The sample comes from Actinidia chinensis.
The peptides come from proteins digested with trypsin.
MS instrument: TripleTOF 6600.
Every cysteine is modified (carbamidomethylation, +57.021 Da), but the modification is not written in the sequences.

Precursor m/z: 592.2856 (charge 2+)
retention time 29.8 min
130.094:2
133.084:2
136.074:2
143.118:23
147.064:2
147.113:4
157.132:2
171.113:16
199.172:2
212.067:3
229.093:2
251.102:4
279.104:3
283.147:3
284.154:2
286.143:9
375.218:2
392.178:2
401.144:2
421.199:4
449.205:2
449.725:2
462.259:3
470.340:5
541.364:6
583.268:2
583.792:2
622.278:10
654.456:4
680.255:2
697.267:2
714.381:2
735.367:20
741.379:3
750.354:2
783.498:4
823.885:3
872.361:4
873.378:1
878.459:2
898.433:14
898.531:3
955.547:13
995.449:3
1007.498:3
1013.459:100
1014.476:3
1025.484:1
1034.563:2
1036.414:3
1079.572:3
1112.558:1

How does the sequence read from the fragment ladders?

Given a precursor m/z of 592.2856 and a charge of 2+, the neutral mass equals 1182.557 Da.

y ions: C-terminus first, starting mass water plus a proton (19.018):
y1 147.113: +128.095 = K
y3 375.218: +228.105 = a gap that may be D + L/I, or E + V, or M + P, or N + N (this step gives no order)
y4 462.259: +87.041 = S
y5 622.278: +160.019 = C(+57.02)
y6 735.367: +113.089 = L/I
y7 898.433: +163.066 = Y
y8 1013.459: +115.026 = D
Subtracting the last y ion from MH+: 170.10 = a gap that may be A + V, or G + L/I (this step gives no order)

b ladder as read from the N-terminus, with a proton (1.007) as the base:
b2 171.113: +170.106 = a gap that may be A + V, or G + L/I (this step gives no order)
b3 286.143: +115.030 = D
b4 449.205: +163.062 = Y

The steps fix [gap 170.106]DYLCS[gap 228.105]K, where a mass stands for residues that they leave open. L = Leu or Ile.

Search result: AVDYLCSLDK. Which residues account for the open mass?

Gap 170.106 -> AV (170.106)
Gap 228.105 -> LD (228.111)
Peptide mass: 1182.559 Da (calculated).

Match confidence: confident, 99%
Explained peaks:
- 136.074: imm(Y)
- 143.118: a2
- 147.113: y1
- 171.113: b2
- 286.143: b3
- 375.218: y3
- 392.178: internal-DYL
- 449.205: b4
- 449.725: y7^2
- 462.259: y4
- 622.278: y5
- 735.367: y6
- 898.433: y7
- 995.449: y8-H2O
- 1013.459: y8